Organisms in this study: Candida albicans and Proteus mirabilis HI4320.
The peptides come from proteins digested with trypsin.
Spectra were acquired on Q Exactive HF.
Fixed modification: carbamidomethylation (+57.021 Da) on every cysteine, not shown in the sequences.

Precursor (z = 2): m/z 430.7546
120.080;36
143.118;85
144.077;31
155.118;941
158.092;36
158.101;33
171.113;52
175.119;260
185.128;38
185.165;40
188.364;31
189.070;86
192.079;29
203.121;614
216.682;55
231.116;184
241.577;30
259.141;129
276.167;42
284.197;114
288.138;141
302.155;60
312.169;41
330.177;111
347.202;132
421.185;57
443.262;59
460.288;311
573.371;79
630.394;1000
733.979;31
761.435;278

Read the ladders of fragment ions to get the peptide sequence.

Neutral precursor mass: 859.495 Da, from m/z 430.7546 at charge 2+.

y series, C-terminal residue first, counted from water plus a proton (19.018):
y1 175.119: +156.101 = R
y2 276.167: +101.048 = T
y3 347.202: +71.035 = A
y4 460.288: +113.086 = L/I
y5 573.371: +113.083 = L/I
y6 630.394: +57.023 = G
y7 761.435: +131.041 = M
Taking the last y ion from MH+ leaves 99.07 = V

b fragments, read from the N-terminus, starting with one proton (1.007):
b2 231.116: +230.109 = a gap that could be E + T, or M + V
b3 288.138: +57.022 = G

The spectrum matches VMGIIATR, whose calculated mass is 859.495 Da. Note that the steps do not separate L from I.

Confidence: 99%
Marked peaks: 630.394 = y6, 203.121 = a2, 460.288 = y4, 761.435 = y7, 175.119 = y1, 231.116 = b2, 288.138 = b3, 347.202 = y3, 259.141 = y2-NH3, 284.197 = internal GII, 330.177 = y3-NH3, 189.070 = internal MG, 143.118 = internal GI-CO, 573.371 = y5, 302.155 = internal MGI, 443.262 = y4-NH3, 171.113 = internal GI, 276.167 = y2, 185.128 = internal IA, 158.092 = y1-NH3